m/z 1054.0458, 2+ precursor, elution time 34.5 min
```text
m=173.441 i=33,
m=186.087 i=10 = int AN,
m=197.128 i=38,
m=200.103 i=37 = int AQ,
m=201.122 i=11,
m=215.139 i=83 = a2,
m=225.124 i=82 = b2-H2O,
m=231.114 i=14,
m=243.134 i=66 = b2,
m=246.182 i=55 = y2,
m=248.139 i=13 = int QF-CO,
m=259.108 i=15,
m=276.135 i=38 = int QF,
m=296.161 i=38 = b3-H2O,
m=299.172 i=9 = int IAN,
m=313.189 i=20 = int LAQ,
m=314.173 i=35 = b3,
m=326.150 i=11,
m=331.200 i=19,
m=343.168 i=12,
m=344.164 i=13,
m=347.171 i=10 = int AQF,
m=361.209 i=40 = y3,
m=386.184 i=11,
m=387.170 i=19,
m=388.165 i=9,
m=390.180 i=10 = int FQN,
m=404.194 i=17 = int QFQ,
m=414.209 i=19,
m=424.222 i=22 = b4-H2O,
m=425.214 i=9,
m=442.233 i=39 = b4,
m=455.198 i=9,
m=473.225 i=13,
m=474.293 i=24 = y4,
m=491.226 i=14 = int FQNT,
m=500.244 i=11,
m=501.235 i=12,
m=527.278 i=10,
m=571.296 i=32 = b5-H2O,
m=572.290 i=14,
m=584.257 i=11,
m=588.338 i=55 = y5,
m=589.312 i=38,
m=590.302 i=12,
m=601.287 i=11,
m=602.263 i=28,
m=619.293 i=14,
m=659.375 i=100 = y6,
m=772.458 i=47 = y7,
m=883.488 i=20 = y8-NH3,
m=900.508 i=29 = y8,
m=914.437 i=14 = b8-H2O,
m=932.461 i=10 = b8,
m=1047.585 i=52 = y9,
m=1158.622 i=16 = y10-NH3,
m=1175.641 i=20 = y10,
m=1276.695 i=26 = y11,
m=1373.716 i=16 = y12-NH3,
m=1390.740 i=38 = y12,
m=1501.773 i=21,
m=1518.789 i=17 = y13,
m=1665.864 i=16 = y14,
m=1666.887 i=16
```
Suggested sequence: [Formyl]-TLAQFQNTQFQIANLDVK
Assignment confidence: 55%
Could also be: T[Formyl]LAQFQNTQFQIANLDVK - 25%
These differ only in where the modification sits.
Neutral mass: 2106.077 Da

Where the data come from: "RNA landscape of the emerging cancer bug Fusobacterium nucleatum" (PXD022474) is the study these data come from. Species of origin: Fusobacterium nucleatum subsp. nucleatum ATCC 23726. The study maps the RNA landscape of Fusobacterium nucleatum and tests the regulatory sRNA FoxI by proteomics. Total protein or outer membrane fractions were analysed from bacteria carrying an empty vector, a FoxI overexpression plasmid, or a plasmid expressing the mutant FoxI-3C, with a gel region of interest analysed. Recorded for this sample: strain: ATCC 23726. The protease used was trypsin. MS2 spectra: HCD, acquired on Orbitrap Fusion.